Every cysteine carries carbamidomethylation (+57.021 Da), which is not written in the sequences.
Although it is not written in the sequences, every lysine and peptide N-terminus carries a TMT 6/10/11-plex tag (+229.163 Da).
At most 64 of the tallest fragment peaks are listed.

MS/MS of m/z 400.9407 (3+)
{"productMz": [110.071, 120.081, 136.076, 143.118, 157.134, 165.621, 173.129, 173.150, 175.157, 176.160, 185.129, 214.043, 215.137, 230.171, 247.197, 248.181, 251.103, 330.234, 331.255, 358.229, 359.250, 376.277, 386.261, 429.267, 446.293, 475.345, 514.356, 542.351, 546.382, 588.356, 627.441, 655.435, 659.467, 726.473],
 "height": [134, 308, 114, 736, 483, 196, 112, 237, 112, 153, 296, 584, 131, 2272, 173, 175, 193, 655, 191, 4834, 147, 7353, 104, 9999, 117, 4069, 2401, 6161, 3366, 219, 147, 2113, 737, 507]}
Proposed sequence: QAILAVK (possible); or QALLAVK (possible)
The sequence fits with Ile and with Leu.
Assignments, taking the likeliest candidate:
157.13	int. AI-CO
185.13	int. AI
230.17	tag ion
330.23	y_4++
358.23	b_1
359.25	y_1-NH3
376.28	y_1
429.27	b_2
475.35	y_2
514.36	a_3
542.35	b_3
546.38	y_3
627.44	a_4
655.44	b_4
659.47	y_4
726.47	b_5

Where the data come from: The sample was taken from Homo sapiens. The sample: strain: iPSC line with NKX2-1 GFP and SFTPC tdTomato reporters; material: iPSC-derived alveolar epithelial type 2 cells; genotype: doxycycline-inducible KRAS G12D in AAVS1; extract: whole proteome; tmt mix: doxycycline vs vehicle. Proteolysis was carried out with trypsin. The measurements were made on Q Exactive HF-X. Peaks come from MaxQuant's processed lists, in which most multiply charged fragments are given as 1+.